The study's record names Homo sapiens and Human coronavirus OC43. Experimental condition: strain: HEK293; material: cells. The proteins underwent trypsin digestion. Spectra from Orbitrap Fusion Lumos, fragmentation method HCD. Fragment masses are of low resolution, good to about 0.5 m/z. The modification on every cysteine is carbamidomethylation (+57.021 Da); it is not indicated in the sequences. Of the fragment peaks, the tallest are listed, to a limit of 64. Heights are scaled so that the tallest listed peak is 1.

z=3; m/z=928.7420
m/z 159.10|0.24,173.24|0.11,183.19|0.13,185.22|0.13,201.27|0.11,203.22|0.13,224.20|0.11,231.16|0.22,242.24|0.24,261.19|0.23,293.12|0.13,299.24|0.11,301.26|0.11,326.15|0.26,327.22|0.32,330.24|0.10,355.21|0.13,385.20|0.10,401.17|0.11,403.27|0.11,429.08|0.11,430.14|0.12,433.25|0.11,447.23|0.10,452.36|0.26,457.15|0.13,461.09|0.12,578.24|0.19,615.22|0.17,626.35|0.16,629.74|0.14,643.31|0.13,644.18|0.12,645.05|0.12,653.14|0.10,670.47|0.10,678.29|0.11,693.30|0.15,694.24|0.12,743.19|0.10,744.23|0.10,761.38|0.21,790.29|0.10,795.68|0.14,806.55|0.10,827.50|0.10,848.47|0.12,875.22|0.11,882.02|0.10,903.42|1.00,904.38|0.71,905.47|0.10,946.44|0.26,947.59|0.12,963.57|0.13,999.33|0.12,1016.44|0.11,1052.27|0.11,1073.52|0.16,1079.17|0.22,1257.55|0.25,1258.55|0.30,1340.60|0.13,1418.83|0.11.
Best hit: TETESNVNAYEECPSGIPIDMWNK
Estimated confidence: 99%
Modifications: only the fixed ones
Molecular formula: C118H178N30O44S2
Calculated monoisotopic mass: 2783.2055 Da
Precursor mass error: -0.5 ppm
Share of listed intensity explained: 42%
Backbone bonds with an ion: 12 of 23
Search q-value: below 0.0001
Protein match: Protein FAM204A (FAM204A, Q9H8W3)
Taxon: Homo sapiens
Order not shown by the fragments: T1-E2, T3-E4, S5-V7, N8-A9, Y10-C13, P14-S15, P18-I19, N23-K24
Identified fragments: {"imm W": 159.10, "y3^2": 224.20, "b2": 231.16, "y2": 261.19, "y3": 447.23, "y7^2": 452.36, "b4": 461.09, "y4": 578.24, "y5": 693.30, "b7": 761.38, "y7": 903.42, "y7 M+1": 904.38, "b9": 946.44, "b9 M+1": 947.59, "y8": 1016.44, "y9": 1073.52, "y11": 1257.55}